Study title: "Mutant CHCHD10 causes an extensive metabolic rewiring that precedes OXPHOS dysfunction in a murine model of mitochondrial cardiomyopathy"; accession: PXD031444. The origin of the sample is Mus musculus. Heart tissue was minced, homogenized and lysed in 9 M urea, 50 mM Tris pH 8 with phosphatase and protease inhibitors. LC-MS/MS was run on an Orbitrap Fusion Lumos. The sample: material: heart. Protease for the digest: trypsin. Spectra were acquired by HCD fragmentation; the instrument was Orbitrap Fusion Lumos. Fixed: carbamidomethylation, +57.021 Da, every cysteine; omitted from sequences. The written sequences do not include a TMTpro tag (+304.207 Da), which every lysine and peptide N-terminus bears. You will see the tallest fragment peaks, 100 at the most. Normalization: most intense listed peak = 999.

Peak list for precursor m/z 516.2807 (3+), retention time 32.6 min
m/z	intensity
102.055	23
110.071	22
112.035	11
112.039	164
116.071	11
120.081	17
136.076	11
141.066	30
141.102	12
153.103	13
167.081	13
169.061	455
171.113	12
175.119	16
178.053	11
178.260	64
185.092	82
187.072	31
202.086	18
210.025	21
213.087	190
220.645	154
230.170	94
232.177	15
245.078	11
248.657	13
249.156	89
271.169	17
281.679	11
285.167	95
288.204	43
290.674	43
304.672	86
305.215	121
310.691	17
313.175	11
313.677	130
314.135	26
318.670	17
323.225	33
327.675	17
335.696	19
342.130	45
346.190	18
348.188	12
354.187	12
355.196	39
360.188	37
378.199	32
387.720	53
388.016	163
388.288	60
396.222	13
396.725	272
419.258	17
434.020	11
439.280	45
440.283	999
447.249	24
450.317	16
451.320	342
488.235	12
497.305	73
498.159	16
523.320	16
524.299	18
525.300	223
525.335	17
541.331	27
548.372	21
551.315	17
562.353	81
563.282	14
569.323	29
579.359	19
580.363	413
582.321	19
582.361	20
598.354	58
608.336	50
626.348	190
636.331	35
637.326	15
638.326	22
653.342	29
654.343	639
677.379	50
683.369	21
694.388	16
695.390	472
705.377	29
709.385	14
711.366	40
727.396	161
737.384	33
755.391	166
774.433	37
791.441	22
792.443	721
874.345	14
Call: M[+15.9949]TTTEDPK, 75%
Annotation:
y1	451.320
y2	548.372
y4	792.443
y4^2	396.725
y5^2	447.249
b3	654.343
b4	755.391
y4-18	774.433
y4-18^2	387.720
b3-18	636.331
b4-18	737.384
a2	525.300
a3	626.348
a4	727.396
internal EDP	342.130
imm E	102.055
cleaved tag	305.215